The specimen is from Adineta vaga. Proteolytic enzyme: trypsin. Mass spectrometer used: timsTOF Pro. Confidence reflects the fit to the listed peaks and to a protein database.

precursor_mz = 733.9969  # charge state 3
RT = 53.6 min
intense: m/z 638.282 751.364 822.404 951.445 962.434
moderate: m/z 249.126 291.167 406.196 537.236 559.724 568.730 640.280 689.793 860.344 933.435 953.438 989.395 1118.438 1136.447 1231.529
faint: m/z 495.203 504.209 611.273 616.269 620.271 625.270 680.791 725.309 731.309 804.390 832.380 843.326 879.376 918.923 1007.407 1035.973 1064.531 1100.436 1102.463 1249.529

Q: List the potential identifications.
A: EFSNDREEELEAITMDSGK
Reliability: very strong, 99%

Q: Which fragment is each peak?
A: y3 291.167 | y4 406.196 | y5 537.236 | y6 638.282 | y7 751.364 | y8 822.404 | y9 951.445 | y10 1064.531 | y14^2 804.390 | y16^2 918.923 | y17^2 962.434 | y18^2 1035.973 | b8 1007.407 | b8^2 504.209 | b9 1136.447 | b9^2 568.730 | b10 1249.529 | b10^2 625.270 | b11^2 689.793 | b12^2 725.309 | b14^2 832.380 | y6-18 620.271 | y9-18 933.435 | y17-18^2 953.438 | b6-18 731.309 | b7-18 860.344 | b8-18 989.395 | b8-18^2 495.203 | b9-18 1118.438 | b9-18^2 559.724 | b10-18 1231.529 | b10-18^2 616.269 | b11-18^2 680.791 | a2 249.126

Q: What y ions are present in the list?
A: y3, y4, y5, y6, y7, y8, y9, y10, y14, y16, y17 and y18.

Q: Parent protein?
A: Nucleolar protein 56 (EDS130_LOCUS5960, A0A813UGU8, Adineta ricciae), residues 224 to 242; it is shared, with other genes numbering 2.